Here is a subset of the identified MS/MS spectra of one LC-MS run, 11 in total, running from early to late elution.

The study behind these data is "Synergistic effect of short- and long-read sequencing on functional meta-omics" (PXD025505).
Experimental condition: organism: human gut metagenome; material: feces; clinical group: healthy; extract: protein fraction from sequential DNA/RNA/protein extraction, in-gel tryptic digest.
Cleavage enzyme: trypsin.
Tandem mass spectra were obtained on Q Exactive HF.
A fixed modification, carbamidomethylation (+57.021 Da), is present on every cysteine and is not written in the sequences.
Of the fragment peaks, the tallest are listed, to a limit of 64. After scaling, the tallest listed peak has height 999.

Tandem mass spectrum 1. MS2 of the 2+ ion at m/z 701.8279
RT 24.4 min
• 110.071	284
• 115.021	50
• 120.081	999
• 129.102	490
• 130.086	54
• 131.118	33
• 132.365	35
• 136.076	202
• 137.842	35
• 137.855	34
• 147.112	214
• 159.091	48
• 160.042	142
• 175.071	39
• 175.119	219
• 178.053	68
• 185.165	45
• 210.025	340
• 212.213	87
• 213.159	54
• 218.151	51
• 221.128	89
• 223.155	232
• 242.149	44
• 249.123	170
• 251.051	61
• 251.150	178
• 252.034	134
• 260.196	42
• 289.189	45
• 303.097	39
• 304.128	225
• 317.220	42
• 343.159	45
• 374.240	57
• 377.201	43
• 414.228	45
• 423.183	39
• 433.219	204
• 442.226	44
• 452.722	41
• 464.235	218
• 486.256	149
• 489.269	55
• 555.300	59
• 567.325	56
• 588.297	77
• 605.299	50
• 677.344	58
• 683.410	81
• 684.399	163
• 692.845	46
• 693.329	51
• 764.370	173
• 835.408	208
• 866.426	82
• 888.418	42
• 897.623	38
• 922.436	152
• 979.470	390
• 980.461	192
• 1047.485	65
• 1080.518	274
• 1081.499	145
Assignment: SSFTGSASNVSTEK at M+1 (near certain, 99%)
Stretches of unproven order: N9-V10, T12-E13
Assigned peaks:
120.081 imm. F
129.102 y1-H2O
130.086 y1-NH3
147.112 y1
175.071 b2
304.128 b3-H2O
377.201 y3
423.183 b4
452.722 y9-H2O 2+
464.235 y4
605.299 y12-H2O 2+
677.344 y6
764.370 y7
835.408 y8
922.436 y9
979.470 y10
1080.518 y11

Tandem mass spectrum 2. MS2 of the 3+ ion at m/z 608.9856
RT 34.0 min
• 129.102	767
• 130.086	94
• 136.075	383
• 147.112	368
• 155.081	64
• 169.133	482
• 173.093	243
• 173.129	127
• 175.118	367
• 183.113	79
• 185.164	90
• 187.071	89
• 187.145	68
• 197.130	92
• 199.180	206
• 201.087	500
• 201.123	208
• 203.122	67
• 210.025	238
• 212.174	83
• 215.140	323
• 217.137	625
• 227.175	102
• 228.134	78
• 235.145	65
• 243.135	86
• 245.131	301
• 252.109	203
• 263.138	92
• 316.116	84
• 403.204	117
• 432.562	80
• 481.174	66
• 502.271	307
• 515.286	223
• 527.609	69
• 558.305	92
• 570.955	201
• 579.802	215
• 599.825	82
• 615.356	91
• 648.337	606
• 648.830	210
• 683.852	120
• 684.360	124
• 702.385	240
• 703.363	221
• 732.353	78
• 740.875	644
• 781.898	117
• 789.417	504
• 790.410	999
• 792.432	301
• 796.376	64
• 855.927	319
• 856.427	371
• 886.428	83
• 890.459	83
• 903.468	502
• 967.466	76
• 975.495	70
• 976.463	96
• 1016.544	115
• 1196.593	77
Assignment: IMVNAHEAVRPTGICR at M+1 (near certain, 98%)
Stretches of unproven order: A8-R10, P11-C15
Assigned peaks:
175.118 y1
217.137 a2
245.131 b2
515.286 y9 2+
570.955 y15 3+
579.802 y10 2+
648.337 y11 2+
683.852 y12 2+
703.363 y6
732.353 y13-NH3 2+
740.875 y13 2+
781.898 y14-NH3 2+
790.410 y14 2+
855.927 y15 2+
856.427 y15 2+ M+1

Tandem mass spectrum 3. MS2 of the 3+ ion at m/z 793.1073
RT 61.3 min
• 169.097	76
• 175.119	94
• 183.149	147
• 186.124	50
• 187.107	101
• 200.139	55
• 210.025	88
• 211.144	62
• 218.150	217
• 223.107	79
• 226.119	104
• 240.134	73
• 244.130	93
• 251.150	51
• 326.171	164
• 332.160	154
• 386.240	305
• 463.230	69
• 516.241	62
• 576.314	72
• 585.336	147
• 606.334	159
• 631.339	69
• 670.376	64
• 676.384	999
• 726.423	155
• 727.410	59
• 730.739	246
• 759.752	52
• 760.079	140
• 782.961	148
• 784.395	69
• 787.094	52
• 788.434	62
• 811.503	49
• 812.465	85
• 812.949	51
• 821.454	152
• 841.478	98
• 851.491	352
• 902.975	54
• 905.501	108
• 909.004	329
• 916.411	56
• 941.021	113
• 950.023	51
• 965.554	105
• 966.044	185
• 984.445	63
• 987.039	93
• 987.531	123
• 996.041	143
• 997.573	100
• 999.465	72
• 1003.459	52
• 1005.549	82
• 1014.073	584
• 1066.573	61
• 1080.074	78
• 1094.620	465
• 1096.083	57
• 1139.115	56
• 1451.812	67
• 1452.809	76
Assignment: VSYPIDHIQNIVRPISSAPAAK at M+1 (near certain, 99%)
Stretches of unproven order: Q9-V12, P14-I15, S16-A18, P19-A20, A21-K22
Assigned peaks:
169.097 b2-H2O
183.149 internal-PI-CO
187.107 b2
200.139 y2-H2O
211.144 internal-PI
218.150 y2
240.134 internal-APA
251.150 internal-HI
326.171 internal-PID
332.160 b3-H2O
386.240 y4
463.230 internal-PIDH
576.314 internal-PIDHI
631.339 y7
676.384 y19 3+
726.423 y14 2+
730.739 y20 3+
759.752 y21 3+
782.961 y15 2+
787.094 prec-NH3 3+
841.478 y9
851.491 y16 2+
909.004 y17 2+
965.554 y18 2+
987.039 b18-H2O 2+
987.531 b18-NH3 2+
996.041 b18 2+
997.573 y10
1005.549 y19-NH3 2+
1014.073 y19 2+
1080.074 b20 2+
1139.115 y21 2+

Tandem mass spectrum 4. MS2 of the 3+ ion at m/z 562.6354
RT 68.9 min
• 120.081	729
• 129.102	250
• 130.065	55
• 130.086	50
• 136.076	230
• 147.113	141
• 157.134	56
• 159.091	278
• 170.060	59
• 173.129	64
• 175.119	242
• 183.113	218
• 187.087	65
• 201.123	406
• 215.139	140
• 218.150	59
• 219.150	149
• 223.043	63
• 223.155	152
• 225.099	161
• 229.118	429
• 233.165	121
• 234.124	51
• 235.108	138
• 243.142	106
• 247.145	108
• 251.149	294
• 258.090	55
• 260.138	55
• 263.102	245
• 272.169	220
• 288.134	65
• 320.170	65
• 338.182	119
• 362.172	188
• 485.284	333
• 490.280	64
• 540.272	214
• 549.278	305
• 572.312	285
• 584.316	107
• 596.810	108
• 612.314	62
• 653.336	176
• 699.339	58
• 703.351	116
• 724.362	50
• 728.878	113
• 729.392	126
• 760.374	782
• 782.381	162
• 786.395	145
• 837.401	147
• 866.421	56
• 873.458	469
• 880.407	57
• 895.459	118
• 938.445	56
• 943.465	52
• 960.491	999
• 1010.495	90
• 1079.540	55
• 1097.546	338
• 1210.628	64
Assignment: IDFVLHSIGMSPNVR at M+1 (near certain, 99%)
Stretches of unproven order: F3-V4, P12-V14
Assigned peaks:
120.081 imm. F
175.119 y1
201.123 a2
219.150 internal-FV-CO
223.155 internal-LH-CO
225.099 internal-HS
229.118 b2
235.108 internal-DF-CO
243.142 y4 2+
247.145 internal-FV
251.149 internal-LH
263.102 internal-DF
320.170 internal-LHS-H2O
338.182 internal-LHS
362.172 internal-DFV
485.284 y4
540.272 y10-H2O 2+
549.278 y10 2+
572.312 y5
596.810 y11-H2O 2+
703.351 y6
728.878 y13 2+
760.374 y7
786.395 y14 2+
873.458 y8
943.465 y9-NH3
960.491 y9
1079.540 y10-H2O
1097.546 y10
1210.628 y11

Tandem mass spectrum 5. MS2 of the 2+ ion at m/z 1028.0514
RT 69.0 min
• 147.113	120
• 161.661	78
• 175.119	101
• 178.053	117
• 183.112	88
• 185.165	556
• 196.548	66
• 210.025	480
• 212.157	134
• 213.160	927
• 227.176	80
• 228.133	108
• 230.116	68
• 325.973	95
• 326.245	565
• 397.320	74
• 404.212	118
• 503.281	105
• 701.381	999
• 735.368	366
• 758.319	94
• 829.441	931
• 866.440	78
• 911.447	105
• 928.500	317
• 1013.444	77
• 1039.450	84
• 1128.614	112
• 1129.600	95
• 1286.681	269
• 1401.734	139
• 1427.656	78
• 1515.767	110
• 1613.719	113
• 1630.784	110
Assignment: VLLVDNN[Deamidated]GTVTVGAPTVEGAK (very likely, 95%)
Stretches of unproven order: V1-L2, G8-T9, V10-T11, G13-A14, P15-T16, E18-A20
Assigned peaks:
147.113 y1
185.165 a2
213.160 b2
227.176 internal-LL
228.133 internal-VGA
326.245 b3
404.212 y4
503.281 y5
701.381 y7
829.441 y9
928.500 y10
1128.614 y12
1286.681 y14
1401.734 y15
1515.767 y16
1630.784 y17

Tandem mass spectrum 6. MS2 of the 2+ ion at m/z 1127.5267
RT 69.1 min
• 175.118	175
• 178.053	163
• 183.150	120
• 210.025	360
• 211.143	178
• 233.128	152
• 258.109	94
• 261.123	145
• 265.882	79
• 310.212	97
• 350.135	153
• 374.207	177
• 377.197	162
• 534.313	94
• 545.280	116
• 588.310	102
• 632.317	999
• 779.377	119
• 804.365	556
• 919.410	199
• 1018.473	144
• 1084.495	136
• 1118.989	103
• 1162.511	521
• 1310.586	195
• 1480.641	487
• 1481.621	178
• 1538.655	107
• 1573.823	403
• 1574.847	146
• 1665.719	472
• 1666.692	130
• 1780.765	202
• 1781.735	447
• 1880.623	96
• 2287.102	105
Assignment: YPLVDGQGNFGSVDGDSPAAMR at M+1 (very likely, 95%)
Stretches of unproven order: Y1-P2, G6-Q7, G8-F10, G11-S12, V13-D14, G15-D16, P18-A19, A20-M21
Assigned peaks:
175.118 y1
183.150 internal-PL-CO
211.143 internal-PL
233.128 a2
261.123 b2
310.212 internal-PLV
374.207 b3
377.197 y3
545.280 y5
588.310 b5
632.317 y6
804.365 y8
1018.473 y10
1162.511 y12
1480.641 y15
1665.719 y17
1780.765 y18

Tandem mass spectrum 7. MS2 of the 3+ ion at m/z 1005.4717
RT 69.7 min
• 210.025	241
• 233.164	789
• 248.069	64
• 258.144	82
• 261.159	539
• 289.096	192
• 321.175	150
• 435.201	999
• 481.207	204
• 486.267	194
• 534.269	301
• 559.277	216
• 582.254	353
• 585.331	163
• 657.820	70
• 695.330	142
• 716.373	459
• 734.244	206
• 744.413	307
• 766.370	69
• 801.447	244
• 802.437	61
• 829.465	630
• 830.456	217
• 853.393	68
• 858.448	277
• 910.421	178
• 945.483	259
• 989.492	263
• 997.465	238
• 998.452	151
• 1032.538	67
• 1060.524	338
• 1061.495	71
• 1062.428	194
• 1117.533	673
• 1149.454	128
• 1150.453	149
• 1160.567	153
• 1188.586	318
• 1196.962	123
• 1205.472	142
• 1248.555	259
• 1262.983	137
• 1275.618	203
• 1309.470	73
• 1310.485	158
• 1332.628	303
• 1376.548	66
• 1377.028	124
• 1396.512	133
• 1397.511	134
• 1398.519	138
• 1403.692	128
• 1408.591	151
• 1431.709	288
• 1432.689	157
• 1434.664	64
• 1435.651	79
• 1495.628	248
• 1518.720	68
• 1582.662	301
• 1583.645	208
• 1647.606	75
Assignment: RITDVMICAGASGVSSCMGDSGGPLVCQK at M+1 (very likely, 90%)
Stretches of unproven order: R1-D4, M18-D20, P24-L25, C27-K29
Assigned peaks:
248.069 internal-SC
258.144 y2-NH3
289.096 internal-CQ
435.201 y3
486.267 b4
534.269 y4
559.277 b10 2+
585.331 b5
657.820 b13-H2O 2+
716.373 b6
744.413 y6
829.465 b7
858.448 y8
945.483 y9
989.492 b8
1060.524 b9
1117.533 b10
1188.586 b11
1248.555 y12
1275.618 b12
1332.628 b13
1408.591 y13
1431.709 b14
1495.628 y14
1518.720 b15
1582.662 y15

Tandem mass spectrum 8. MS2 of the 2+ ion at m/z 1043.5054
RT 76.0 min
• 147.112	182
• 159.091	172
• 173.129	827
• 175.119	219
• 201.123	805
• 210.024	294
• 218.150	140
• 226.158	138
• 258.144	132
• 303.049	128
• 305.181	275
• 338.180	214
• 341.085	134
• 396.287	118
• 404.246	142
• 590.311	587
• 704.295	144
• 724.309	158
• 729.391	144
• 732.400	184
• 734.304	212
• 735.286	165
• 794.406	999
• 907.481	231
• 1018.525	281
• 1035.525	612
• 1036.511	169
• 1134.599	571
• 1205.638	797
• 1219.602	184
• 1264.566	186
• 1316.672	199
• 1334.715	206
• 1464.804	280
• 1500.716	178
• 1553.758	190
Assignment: TVESDGYQAVQLGFGEVSAK at M+1 (very likely, 85%) or TVESDGYQ[Deamidated]AVQLGFGEVSAK (long shot, 15%)
Deamidation and a 13C precursor both add about 1 Da.
Stretches of unproven order: T1-V2, E3-Q8, V10-Q11, G13-F14, G15-E16
Assigned peaks (best match):
147.112 y1
173.129 a2
201.123 b2
218.150 y2
258.144 internal-VSA
305.181 y3
404.246 y4
590.311 y6
734.304 b7-H2O
794.406 y8
907.481 y9
1018.525 y10-NH3
1134.599 y11
1205.638 y12
1316.672 y13-NH3

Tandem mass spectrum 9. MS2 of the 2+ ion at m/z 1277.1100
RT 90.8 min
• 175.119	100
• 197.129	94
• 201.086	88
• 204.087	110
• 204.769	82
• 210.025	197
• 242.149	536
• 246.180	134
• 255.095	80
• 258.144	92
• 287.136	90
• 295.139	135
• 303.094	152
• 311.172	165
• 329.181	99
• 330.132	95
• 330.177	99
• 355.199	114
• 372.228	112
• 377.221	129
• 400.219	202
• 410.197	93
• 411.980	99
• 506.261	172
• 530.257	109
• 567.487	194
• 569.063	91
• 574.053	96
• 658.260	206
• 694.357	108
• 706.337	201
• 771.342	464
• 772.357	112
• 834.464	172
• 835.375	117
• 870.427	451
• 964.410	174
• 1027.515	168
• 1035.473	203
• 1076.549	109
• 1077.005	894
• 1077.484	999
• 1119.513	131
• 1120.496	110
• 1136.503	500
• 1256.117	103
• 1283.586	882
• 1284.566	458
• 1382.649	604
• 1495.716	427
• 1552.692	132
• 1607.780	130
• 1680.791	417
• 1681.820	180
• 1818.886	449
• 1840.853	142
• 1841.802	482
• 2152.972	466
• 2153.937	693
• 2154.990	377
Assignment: GLAASPGSACGQIVFTAEEAEEMVK at M+1 (near certain, 99%)
Stretches of unproven order: G1-A3, P6-A9, G11-Q12, A20-E21, V24-K25
Assigned peaks:
201.086 internal-AE
242.149 b3
246.180 y2
377.221 y3
400.219 b5
506.261 y4
694.357 b9-H2O
706.337 y6
835.375 y7
964.410 y8
1035.473 y9
1077.005 y20 2+
1120.496 y21 2+
1136.503 y10
1283.586 y11
1382.649 y12
1495.716 y13
1680.791 y15
1840.853 y16
2152.972 y20

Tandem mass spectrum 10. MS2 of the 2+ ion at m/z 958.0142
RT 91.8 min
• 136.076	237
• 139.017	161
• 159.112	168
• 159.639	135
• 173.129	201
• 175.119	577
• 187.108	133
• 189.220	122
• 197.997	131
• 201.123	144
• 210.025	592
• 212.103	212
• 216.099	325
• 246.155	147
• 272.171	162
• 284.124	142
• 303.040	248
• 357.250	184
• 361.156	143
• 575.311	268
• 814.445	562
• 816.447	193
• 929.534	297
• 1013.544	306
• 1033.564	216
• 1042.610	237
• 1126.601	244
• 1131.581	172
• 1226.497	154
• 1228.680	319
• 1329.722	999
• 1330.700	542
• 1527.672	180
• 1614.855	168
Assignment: AASAN[Deamidated]GITGEILLQSLEAR (very likely, 90%)
Stretches of unproven order: A1-A4, N5-I7, G9-E10, L13-Q14, S15-E17
Assigned peaks:
175.119 y1
212.103 b3-H2O
246.155 y2
575.311 y5
816.447 y7
929.534 y8
1042.610 y9
1228.680 y11
1329.722 y12
1614.855 y15

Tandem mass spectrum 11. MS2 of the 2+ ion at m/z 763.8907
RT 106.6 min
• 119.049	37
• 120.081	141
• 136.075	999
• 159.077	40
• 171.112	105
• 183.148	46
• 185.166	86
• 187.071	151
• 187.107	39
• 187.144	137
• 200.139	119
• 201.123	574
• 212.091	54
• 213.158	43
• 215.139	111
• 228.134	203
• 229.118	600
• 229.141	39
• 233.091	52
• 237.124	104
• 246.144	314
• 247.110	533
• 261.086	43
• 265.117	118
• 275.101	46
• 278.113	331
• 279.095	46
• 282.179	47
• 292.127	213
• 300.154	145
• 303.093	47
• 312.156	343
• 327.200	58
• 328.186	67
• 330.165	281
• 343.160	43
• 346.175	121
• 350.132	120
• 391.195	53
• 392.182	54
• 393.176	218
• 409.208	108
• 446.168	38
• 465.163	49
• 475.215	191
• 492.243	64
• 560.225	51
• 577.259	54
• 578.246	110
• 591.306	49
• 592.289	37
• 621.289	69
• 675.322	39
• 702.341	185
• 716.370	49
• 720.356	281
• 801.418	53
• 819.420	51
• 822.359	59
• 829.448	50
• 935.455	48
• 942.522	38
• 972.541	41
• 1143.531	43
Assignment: DLTYQVVLGEYNL (near certain, 99%)
Stretches of unproven order: D1-L2, Y4-Q5, L8-E10, N12-L13
Assigned peaks:
136.075 imm. Y
159.077 internal-GE-CO
171.112 internal-LG
185.166 internal-VL-CO
187.071 internal-GE
187.144 internal-LT-CO
201.123 a2
213.158 internal-VL
215.139 internal-LT
228.134 y2-H2O
229.118 b2
237.124 internal-TY-CO
246.144 y2
265.117 internal-TY
278.113 internal-YN
292.127 internal-YQ
300.154 internal-LGE
312.156 b3-H2O
327.200 internal-QVV
330.165 b3
350.132 internal-GEY
391.195 y3-H2O
392.182 y3-NH3
393.176 internal-TYQ
409.208 y3
475.215 b4-H2O
492.243 internal-TYQV
577.259 y5-H2O
578.246 y5-NH3
621.289 b5
702.341 b6-H2O
720.356 b6
801.418 b7-H2O
819.420 b7